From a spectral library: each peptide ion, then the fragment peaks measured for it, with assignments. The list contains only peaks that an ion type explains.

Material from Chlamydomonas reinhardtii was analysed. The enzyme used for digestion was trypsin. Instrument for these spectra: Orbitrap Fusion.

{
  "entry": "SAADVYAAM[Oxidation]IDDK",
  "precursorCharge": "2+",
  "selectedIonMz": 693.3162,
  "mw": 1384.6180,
  "ms2": [[131.082, 53, "a2"], [159.076, 51, "b2"], [230.114, 20, "b3"], [262.139, 20, "y2"], [327.130, 15, "b4-H2O"], [345.140, 84, "b4"], [377.166, 15, "y3"], [444.208, 29, "b5"], [490.250, 23, "y4"], [637.286, 14, "y5"], [644.324, 14, "y6-CH4SO"], [708.322, 46, "y6"], [715.362, 20, "y7-CH4SO"], [779.361, 66, "y7"], [878.426, 40, "y8-CH4SO"], [942.424, 100, "y8"], [977.494, 24, "y9-CH4SO"], [1156.520, 14, "y10"], [1157.524, 16, "y10 iso1"]]
}
Estimated confidence: secure

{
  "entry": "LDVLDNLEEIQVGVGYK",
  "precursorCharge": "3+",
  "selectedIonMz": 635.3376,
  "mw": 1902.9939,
  "ms2": [[136.075, 100, "imm Y"], [229.117, 13, "b2"], [328.185, 26, "b3"], [367.197, 44, "y3"], [466.264, 15, "y4"], [523.286, 72, "y5"], [622.354, 58, "y6"], [733.390, 45, "y7-NH3"], [750.411, 19, "y7"], [783.420, 15, "b7"], [863.490, 20, "y8"]]
}
Estimated confidence: secure